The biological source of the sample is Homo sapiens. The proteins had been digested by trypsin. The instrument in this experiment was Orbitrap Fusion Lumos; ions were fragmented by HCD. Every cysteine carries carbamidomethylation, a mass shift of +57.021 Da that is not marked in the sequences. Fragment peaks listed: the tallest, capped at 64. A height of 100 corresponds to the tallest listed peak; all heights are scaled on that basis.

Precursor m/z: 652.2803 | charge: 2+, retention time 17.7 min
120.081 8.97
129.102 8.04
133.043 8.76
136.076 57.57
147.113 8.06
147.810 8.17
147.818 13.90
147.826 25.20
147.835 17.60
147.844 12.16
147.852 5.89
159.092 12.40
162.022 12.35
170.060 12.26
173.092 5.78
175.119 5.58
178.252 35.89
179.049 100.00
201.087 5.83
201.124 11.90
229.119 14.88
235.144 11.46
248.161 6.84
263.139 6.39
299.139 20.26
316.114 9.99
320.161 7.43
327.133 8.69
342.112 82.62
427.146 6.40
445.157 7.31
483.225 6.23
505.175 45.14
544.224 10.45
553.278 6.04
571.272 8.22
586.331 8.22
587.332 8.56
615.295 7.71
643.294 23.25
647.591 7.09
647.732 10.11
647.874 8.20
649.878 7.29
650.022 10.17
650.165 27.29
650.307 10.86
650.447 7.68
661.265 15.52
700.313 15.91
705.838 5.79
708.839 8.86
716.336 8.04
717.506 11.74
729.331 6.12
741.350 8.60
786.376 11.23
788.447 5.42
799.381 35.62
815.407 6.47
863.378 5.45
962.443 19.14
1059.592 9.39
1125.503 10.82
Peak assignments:
ion	m/z
immonium C(cam)	133.04
immonium Y	136.08
int. EA-CO	173.09
y1	179.05
int. EA	201.09
a2	201.12
b2	229.12
int. VY-CO	235.14
int. VY	263.14
int. YY-CO	299.14
int. AED	316.11
int. GVY	320.16
int. YY	327.13
y2	342.11
int. EAED	445.16
int. GVYY	483.23
y3	505.18
b5	544.22
a6	615.30
b6	643.29
y5	661.27
b7	700.31
b8	799.38
b9	962.44
b10	1125.50
Proposed peptides: {"VEAEDVGVYYC": "very high"}
Mods: only the fixed ones
Formula: C57H82N12O21S
Theoretical neutral mass: 1302.5438 Da
Error: +1.7 ppm
Measured neutral mass: 1302.546 Da
Peptide ends: one end was not made by the enzyme